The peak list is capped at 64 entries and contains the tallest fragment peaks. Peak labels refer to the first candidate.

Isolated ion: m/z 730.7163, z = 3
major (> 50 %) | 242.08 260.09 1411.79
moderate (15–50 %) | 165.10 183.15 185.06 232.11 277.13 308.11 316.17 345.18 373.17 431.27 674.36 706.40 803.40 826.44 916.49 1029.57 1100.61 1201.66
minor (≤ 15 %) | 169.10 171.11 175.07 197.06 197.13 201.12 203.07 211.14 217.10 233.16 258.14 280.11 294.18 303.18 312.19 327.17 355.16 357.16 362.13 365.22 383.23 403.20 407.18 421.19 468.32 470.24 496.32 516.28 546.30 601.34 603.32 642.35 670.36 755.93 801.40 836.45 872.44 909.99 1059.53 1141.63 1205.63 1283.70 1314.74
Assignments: {"431.27": "y3", "546.30": "y4", "674.36": "y5", "803.40": "y6", "916.49": "y7", "1029.57": "y8", "1100.61": "y9", "1201.66": "y10", "1314.74": "y11", "1411.79": "y12", "706.40": "y12^2+", "755.93": "y13^2+", "203.07": "b2", "260.09": "b3", "373.17": "b4", "185.06": "b2-H2O", "242.08": "b3-H2O", "355.16": "b4-H2O", "175.07": "a2", "345.18": "a4", "171.11": "int. GL", "183.15": "int. PL-CO", "197.13": "int. VP", "211.14": "int. PL", "258.14": "int. SGL", "280.11": "int. FC(cam)-CO", "294.18": "int. PLT-H2O", "308.11": "int. FC(cam)", "312.19": "int. PLT", "357.16": "int. C(cam)VP", "383.23": "int. PLTA", "407.18": "int. FC(cam)V", "421.19": "int. LFC(cam)", "470.24": "int. C(cam)VPL", "496.32": "int. PLTAL"}
Sequences that fit:
  DSGLFC(cam)VPLTALLEQDQRK | 0.99
Modifications: carbamidomethylation on C6
Formula: C95H156N26O31S
Share of listed intensity explained: 74%
Species: Homo sapiens
Observed mass: 2189.127 Da

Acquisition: Sample species: Homo sapiens. Sample details: material: cell line; strain: OVCAR5. The proteins underwent trypsin digestion. Precursor fragmentation: HCD.